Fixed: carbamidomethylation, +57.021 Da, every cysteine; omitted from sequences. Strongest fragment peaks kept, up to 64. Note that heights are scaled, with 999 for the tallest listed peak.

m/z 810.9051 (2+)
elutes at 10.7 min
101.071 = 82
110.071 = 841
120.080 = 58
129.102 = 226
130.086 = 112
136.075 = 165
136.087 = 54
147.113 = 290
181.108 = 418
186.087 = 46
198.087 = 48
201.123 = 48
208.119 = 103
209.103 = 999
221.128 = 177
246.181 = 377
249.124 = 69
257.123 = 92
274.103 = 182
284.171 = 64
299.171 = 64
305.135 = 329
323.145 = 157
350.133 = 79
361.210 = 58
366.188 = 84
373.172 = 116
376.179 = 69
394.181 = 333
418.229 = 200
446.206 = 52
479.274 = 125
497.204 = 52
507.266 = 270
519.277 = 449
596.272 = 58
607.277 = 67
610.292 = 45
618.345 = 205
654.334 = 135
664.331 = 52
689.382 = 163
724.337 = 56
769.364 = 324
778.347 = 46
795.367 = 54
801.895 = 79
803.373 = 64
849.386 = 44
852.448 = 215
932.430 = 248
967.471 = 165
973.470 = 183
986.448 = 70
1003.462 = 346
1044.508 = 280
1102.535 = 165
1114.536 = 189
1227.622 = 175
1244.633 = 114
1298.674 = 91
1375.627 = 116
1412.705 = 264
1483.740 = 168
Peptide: HANALFDYAVTGDVK
Match confidence: confident, 99%
PTMs: none
Molecular formula: C73H109N19O23
Mass error: +0.8 ppm
Cleavages seen: 14 of 14
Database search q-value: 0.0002
Observed mass: 1619.796 Da
Stretches of unproven order: none
Fragment matches:
* 110.071 = H immonium
* 120.080 = F immonium
* 129.102 = y1-H2O
* 130.086 = y1-NH3
* 136.075 = Y immonium
* 147.113 = y1
* 181.108 = a2
* 186.087 = internal AN
* 201.123 = internal VT
* 209.103 = b2
* 246.181 = y2
* 257.123 = internal ANA
* 274.103 = internal TGD
* 299.171 = internal NAL
* 305.135 = b3-H2O
* 323.145 = b3
* 350.133 = internal DYA
* 361.210 = y3
* 366.188 = a4
* 373.172 = internal VTGD
* 394.181 = b4
* 418.229 = y4
* 479.274 = a5
* 497.204 = internal FDYA
* 507.266 = b5
* 519.277 = y5
* 618.345 = y6
* 654.334 = b6
* 689.382 = y7
* 769.364 = b7
* 801.895 = p-H2O(2+)
* 852.448 = y8
* 932.430 = b8
* 967.471 = y9
* 1003.462 = b9
* 1102.535 = b10
* 1114.536 = y10
* 1227.622 = y11
* 1375.627 = b13
* 1412.705 = y13
* 1483.740 = y14

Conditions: The study provides deep-scale proteomes of cell lines used in SARS-CoV-2 research (Calu-3, Caco-2, ACE2-transfected A549 and Vero E6) and follows proteome changes in Vero E6 cells on viral infection. It also builds spectral libraries for DIA and PRM assays of SARS-CoV-2 proteins. Digestion of the proteins employed trypsin. The instrument used was Orbitrap Fusion Lumos.